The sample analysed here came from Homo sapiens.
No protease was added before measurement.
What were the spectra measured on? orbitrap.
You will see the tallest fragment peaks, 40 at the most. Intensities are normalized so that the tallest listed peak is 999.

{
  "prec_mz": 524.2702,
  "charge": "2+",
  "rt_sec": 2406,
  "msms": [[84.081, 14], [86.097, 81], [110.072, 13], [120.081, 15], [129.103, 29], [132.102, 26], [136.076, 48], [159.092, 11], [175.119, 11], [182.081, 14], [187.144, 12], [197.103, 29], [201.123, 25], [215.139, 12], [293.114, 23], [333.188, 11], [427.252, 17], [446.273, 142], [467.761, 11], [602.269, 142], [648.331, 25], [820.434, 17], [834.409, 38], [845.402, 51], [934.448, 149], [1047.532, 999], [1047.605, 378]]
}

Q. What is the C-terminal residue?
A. Residue: leucine or isoleucine (L/I).

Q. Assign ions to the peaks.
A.
- y1+, 132.102
- y4+, 446.273
- y6+, 648.331
- y7+, 834.409
- b5+, 602.269
- b7+, 845.402
- b2-NH3+, 197.103
- precursor+, 1047.532
- imm. L/I, 86.097
- imm. W, 159.092

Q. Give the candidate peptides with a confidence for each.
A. GRWSDSRAL (near certain, 99%)

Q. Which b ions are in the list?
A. b5 and b7.

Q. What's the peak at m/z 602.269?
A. That peak, m/z 602.269, is b5+: the first 5 residues (GRWSD), charge 1+.

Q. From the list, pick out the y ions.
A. y1, y4, y6 and y7.

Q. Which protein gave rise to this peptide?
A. Actin-binding protein IPP (IPP, Q9Y573), residues 302 to 310.